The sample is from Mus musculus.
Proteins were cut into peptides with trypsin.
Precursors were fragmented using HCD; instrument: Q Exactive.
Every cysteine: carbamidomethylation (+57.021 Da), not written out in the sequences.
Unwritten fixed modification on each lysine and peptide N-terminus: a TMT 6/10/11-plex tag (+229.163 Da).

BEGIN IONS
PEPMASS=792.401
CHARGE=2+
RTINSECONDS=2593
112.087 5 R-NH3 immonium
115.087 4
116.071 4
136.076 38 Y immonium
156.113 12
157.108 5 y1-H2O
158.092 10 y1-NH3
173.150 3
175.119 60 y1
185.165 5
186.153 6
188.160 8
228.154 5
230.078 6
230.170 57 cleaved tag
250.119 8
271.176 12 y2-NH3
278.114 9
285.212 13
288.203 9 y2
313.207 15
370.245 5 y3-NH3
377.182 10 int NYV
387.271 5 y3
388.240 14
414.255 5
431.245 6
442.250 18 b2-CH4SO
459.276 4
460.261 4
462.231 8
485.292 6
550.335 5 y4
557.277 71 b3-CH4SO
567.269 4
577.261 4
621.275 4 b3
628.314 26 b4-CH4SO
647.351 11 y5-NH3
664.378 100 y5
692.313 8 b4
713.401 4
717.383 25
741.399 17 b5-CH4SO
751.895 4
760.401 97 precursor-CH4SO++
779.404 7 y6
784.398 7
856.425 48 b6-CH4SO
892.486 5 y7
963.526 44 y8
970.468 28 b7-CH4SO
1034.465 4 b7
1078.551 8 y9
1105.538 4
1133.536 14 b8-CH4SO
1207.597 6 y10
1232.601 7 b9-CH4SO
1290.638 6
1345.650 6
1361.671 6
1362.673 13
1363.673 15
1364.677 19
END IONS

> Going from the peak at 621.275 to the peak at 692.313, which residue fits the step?
The gap comes to 71.038. The residue that fits is alanine (A), residue mass 71.037.

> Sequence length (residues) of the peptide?
A total of 11 residues.

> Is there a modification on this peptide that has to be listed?
Yes, list oxidation on M1.

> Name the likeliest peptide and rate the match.
1. M[Oxidation]EDALDNYVIR | 0.99